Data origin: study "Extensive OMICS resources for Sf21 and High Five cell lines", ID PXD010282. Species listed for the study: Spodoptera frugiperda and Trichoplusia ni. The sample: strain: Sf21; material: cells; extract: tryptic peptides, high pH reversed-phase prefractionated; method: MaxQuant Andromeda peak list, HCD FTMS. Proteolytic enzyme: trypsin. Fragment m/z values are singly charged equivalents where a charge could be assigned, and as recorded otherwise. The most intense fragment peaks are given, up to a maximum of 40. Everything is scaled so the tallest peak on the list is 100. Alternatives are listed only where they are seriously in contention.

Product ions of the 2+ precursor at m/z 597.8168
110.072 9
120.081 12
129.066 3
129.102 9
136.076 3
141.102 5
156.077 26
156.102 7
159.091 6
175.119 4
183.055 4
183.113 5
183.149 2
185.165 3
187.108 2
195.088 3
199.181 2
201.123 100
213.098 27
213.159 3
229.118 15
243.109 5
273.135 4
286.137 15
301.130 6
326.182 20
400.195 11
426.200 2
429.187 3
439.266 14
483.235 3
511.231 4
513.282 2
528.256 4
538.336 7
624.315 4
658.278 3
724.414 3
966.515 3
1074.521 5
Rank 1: DIGANWVILGH (prob. 0.99)
Modified residues: none
Chemical formula: C55H83N15O15
Backbone bonds with an ion: 8 of 10
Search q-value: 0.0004
Precursor neutral mass: 1193.619 Da
Specificity: one end was not made by the enzyme
Order taken from the database: D1-I2, A4-N5
Fragment ions:
110.072 9 H immonium
120.081 12 unassigned
129.066 3 int. GA
129.102 9 unassigned
136.076 3 unassigned
141.102 5 unassigned
156.077 26 y1
156.102 7 unassigned
159.091 6 W immonium
175.119 4 unassigned
183.055 4 unassigned
183.113 5 unassigned
183.149 2 unassigned
185.165 3 int. VI-CO
187.108 2 unassigned
195.088 3 y2-H2O
199.181 2 unassigned
201.123 100 a2
213.098 27 y2
213.159 3 int. VI
229.118 15 b2
243.109 5 int. GAN
273.135 4 int. NW-CO
286.137 15 b3
301.130 6 int. NW
326.182 20 y3
400.195 11 int. NWV
426.200 2 unassigned
429.187 3 int. GANW
439.266 14 y4
483.235 3 unassigned
511.231 4 unassigned
513.282 2 int. NWVI
528.256 4 unassigned
538.336 7 y5
624.315 4 unassigned
658.278 3 unassigned
724.414 3 y6
966.515 3 y9
1074.521 5 unassigned